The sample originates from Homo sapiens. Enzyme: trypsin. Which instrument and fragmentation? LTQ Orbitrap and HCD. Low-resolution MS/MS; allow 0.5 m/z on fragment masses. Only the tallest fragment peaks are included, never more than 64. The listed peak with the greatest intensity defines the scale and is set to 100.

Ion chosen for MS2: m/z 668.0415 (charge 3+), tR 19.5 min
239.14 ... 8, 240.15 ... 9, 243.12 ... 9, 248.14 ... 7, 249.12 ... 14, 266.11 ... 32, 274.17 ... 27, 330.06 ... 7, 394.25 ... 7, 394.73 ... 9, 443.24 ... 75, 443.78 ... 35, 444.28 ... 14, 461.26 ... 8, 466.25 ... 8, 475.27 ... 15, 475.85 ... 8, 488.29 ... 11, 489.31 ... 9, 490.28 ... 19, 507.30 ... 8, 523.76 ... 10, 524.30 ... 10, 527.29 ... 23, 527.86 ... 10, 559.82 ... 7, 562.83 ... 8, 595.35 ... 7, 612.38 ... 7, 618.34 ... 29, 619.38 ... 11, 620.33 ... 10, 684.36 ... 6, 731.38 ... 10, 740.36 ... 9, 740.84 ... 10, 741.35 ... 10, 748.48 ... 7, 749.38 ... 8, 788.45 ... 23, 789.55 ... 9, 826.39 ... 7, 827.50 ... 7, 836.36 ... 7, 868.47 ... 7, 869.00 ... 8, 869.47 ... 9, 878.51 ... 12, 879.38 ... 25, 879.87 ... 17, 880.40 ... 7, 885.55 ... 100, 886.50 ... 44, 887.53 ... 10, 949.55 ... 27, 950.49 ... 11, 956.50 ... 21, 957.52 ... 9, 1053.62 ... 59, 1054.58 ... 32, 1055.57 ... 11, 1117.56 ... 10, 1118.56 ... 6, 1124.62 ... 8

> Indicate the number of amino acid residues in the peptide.
Peptide length = 18 residues.

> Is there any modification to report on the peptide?
Nope.

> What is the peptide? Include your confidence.
HQKIIEEAPAPGIKSEVR 99%

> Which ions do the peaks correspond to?
248.14: b(2)-H2O, 249.12: b(2)-NH3, 266.11: b(2), 274.17: y(2), 394.25: b(3), 394.73: y(7)^2+, 443.24: y(8)^2+, 475.27: b(8)^2+, 490.28: y(4), 507.30: b(4), 523.76: b(9)^2+, 527.29: y(10)^2+, 562.83: y(11)^2+, 618.34: y(5), 619.38: y(5) isotope, 731.38: y(6) or b(6)-H2O, 749.38: b(6), 788.45: y(7), 789.55: y(7) isotope, 868.47: y(8)-NH3, 869.47: y(16)^2+, 878.51: b(7), 885.55: y(8), 886.50: y(8) isotope, 949.55: b(8), 950.49: b(8) isotope, 956.50: y(9), 957.52: y(9) isotope, 1053.62: y(10), 1054.58: y(10) isotope, 1117.56: b(10), 1118.56: b(10) isotope, 1124.62: y(11)